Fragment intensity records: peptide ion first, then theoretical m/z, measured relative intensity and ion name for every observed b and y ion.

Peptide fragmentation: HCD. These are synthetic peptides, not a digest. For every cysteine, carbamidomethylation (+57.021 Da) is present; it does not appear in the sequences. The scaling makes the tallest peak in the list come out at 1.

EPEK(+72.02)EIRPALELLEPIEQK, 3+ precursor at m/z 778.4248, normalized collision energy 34
147.113,"0.18" = y1
227.103,"0.43" = b2
259.153,"0.02" = y4²⁺
275.171,"0.21" = y2
307.679,"0.07" = y5²⁺
356.145,"0.56" = b3
404.214,"0.20" = y3
517.298,"0.05" = y4
614.351,"1.00" = y5
618.335,"0.03" = b10²⁺
685.304,"0.02" = b5
743.393,"0.23" = y6
768.443,"0.09" = y13²⁺
824.985,"0.12" = y14²⁺
856.477,"0.29" = y7
889.507,"0.15" = y15²⁺
969.562,"0.16" = y8
989.565,"0.07" = y16²⁺
1054.086,"0.06" = y17²⁺
1098.604,"0.08" = y9
1235.663,"0.04" = b10
1379.778,"0.04" = y12
1477.790,"0.03" = b12

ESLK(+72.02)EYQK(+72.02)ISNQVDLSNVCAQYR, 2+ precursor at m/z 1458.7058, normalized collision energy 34
175.119,"0.58" = y1
330.166,"0.91" = b3
537.278,"0.46" = y4
659.325,"0.32" = b5
950.447,"0.26" = b7
1110.555,"1.00" = b18²⁺
1150.563,"0.31" = b8

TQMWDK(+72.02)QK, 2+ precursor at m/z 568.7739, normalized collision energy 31
147.113,"0.26" = y1
230.114,"1.00" = b2
275.171,"0.22" = y2
361.154,"0.09" = b3
388.701,"0.05" = y5²⁺
454.221,"0.02" = y6²⁺
475.287,"0.24" = y3
547.233,"0.01" = b4
590.314,"0.33" = y4
662.260,"0.01" = b5
776.394,"0.46" = y5
907.434,"0.81" = y6
1035.493,"0.02" = y7

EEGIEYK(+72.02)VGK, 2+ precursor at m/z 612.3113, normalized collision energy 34
147.113,"0.14" = y1
204.134,"0.44" = y2
259.092,"0.14" = b2
303.203,"0.49" = y3
316.114,"0.14" = b3
429.198,"0.02" = b4
454.758,"0.01" = y7²⁺
503.319,"0.40" = y4
666.382,"0.57" = y5
795.425,"1.00" = y6
908.509,"0.08" = y7
965.530,"0.36" = y8
1094.573,"0.03" = y9

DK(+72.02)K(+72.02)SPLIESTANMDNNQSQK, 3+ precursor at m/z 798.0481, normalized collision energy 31
147.113,"0.30" = y1
275.171,"0.15" = y2
316.150,"0.56" = b2
350.679,"0.13" = b5²⁺
362.203,"0.26" = y3
407.221,"0.28" = b6²⁺
463.763,"0.29" = b7²⁺
482.711,"0.06" = y8²⁺
490.262,"0.10" = y4
516.266,"0.50" = b3
528.285,"0.26" = b8²⁺
571.801,"0.11" = b9²⁺
575.251,"0.12" = y10²⁺
603.298,"0.36" = b4
604.305,"0.14" = y5
700.351,"0.20" = b5
718.348,"0.23" = y6
813.435,"1.00" = b6
833.375,"0.93" = y7
895.423,"0.01" = y16²⁺
926.519,"0.44" = b7
964.415,"0.13" = y8
1055.562,"0.05" = b8
1078.458,"0.55" = y9
1149.495,"0.19" = y10
1250.543,"0.19" = y11
1314.679,"0.03" = b11
1337.575,"0.09" = y12
1579.702,"0.01" = y14
1674.789,"0.01" = b14

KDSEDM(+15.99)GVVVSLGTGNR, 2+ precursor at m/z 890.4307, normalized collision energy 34
175.119,"0.77" = y1
244.129,"0.20" = b2
447.231,"0.38" = y4
460.204,"0.09" = b4
504.252,"0.33" = y5
575.231,"0.39" = b5
617.337,"0.19" = y6
704.369,"0.91" = y7
803.437,"0.50" = y8
902.505,"1.00" = y9
1001.574,"0.29" = y10
1058.595,"0.74" = y11
1205.631,"0.14" = y12
1320.658,"0.14" = y13